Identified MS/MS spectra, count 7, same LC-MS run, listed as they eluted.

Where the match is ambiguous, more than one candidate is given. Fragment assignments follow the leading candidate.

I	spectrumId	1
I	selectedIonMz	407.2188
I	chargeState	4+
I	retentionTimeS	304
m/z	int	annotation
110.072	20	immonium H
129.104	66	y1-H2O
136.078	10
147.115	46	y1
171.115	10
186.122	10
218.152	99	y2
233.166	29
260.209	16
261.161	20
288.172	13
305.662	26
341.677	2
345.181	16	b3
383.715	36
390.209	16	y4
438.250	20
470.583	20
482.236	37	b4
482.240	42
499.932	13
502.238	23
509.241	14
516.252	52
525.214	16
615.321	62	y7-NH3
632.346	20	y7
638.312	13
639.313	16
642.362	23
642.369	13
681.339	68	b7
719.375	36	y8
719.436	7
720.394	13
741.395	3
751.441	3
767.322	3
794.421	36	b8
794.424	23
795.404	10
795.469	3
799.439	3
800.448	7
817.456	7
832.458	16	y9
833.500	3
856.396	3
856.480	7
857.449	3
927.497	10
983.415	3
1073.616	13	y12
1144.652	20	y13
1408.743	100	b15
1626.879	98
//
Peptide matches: {"RMGHAGAIISGGKGDAK": "90%"}

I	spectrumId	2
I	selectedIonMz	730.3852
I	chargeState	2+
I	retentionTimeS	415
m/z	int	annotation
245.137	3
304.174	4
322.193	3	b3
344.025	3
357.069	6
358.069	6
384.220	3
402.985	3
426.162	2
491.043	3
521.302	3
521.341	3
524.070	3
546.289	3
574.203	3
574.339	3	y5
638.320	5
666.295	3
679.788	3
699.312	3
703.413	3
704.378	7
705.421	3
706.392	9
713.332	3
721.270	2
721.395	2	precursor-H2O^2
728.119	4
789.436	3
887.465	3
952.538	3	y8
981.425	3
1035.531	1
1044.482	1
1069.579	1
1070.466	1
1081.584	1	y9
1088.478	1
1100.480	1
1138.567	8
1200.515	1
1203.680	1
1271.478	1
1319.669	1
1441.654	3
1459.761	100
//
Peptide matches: {"ALHGESYKQTGLR": "90%"}

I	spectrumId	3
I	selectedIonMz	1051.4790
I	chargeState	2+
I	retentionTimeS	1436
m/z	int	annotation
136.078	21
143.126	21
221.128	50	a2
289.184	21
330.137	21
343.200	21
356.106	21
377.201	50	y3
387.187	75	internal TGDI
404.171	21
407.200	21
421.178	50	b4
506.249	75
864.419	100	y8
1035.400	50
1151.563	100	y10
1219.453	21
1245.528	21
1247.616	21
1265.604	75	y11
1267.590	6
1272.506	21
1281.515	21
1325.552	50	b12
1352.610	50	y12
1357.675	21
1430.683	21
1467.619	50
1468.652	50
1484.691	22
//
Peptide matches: {"FTGDITDSNTWSTEGLTEK": "90%"}

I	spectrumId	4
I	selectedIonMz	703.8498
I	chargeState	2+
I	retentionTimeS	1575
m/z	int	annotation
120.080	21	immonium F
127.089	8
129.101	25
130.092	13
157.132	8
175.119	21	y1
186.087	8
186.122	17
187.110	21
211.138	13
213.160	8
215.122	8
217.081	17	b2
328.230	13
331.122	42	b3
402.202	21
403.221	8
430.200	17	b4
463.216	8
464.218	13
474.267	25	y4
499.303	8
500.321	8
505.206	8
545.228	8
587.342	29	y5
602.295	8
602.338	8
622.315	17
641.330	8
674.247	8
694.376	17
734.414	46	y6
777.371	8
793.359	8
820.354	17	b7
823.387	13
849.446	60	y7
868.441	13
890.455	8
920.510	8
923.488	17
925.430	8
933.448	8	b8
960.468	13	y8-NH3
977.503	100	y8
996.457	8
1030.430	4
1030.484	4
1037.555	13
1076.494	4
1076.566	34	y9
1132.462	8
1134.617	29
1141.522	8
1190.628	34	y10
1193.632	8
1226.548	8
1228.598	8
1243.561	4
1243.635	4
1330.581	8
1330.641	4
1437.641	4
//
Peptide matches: {"SENVQDFIAEVR": "99%"}

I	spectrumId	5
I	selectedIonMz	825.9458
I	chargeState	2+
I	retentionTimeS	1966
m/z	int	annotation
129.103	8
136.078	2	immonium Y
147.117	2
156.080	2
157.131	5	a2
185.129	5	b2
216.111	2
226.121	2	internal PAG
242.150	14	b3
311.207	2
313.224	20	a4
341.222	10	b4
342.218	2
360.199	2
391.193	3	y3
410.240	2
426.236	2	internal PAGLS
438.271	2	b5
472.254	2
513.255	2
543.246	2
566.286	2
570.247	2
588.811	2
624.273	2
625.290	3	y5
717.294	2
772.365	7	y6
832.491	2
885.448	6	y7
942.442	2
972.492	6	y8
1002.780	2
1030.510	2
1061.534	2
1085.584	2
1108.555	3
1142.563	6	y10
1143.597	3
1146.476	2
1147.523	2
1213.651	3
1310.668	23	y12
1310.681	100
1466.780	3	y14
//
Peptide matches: {"AIGVPAGLSIFYASER": "99%"}

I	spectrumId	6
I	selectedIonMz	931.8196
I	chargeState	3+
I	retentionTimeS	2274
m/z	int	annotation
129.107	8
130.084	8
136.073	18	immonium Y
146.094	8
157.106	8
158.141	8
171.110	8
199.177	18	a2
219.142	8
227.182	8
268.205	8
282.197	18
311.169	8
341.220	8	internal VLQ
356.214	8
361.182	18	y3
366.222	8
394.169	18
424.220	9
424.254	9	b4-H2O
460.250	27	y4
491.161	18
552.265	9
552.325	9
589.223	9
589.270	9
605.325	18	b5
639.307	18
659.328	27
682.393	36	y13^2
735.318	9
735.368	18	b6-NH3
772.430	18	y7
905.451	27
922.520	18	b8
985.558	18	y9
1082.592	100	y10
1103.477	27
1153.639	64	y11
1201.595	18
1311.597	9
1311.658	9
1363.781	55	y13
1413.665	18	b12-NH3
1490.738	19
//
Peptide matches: {"LISQYFVADYETPIAPNVLQAVADR": "90%"}

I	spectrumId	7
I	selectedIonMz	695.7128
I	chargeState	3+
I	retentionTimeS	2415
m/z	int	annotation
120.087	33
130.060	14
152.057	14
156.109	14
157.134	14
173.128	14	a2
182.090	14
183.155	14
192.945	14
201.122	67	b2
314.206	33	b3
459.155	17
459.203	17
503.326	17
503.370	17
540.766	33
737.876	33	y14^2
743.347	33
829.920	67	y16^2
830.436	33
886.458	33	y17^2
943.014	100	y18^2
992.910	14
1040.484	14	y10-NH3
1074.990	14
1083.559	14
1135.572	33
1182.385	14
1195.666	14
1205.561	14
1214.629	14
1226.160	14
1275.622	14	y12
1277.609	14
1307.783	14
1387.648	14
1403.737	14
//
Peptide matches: {"TVLIALAQAFVNHELSSSGK": "90%"}

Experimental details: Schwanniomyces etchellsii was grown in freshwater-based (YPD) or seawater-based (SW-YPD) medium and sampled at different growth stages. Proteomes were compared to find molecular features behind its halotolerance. Experimental condition: organism: Schwanniomyces etchellsii; strain: CECT 11406; material: yeast cells. The proteins had been digested by trypsin. Spectra were acquired on TripleTOF 6600+.